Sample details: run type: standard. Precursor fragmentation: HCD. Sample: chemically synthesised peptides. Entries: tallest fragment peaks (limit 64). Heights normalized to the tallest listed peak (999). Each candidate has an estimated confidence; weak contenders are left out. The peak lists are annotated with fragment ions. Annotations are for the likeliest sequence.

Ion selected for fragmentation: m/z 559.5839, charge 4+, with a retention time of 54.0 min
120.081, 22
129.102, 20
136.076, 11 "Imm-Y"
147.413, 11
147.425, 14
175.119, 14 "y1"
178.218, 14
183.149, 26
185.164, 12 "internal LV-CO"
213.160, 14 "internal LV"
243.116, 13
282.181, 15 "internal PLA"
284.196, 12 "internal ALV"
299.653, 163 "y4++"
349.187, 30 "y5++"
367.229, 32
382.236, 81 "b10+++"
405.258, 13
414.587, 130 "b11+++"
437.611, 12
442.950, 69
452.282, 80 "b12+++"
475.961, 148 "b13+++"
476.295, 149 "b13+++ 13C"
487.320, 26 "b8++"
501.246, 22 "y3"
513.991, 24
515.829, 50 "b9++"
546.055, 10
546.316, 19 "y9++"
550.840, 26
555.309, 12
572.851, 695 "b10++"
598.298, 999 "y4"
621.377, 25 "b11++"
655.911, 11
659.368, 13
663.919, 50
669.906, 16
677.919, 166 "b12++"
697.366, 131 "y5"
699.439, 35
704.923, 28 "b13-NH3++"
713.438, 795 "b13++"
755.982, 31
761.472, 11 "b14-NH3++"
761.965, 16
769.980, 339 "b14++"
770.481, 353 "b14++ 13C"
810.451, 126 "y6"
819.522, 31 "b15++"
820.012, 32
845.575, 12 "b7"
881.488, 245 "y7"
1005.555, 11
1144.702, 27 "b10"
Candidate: HLRLLVLQGNPLALVPYYR
Conf.: 99%
Precursor error: +0.6 ppm
Bonds covered: 11 of 18
Measured neutral mass: 2234.306 Da
Order taken from the database: H1-L7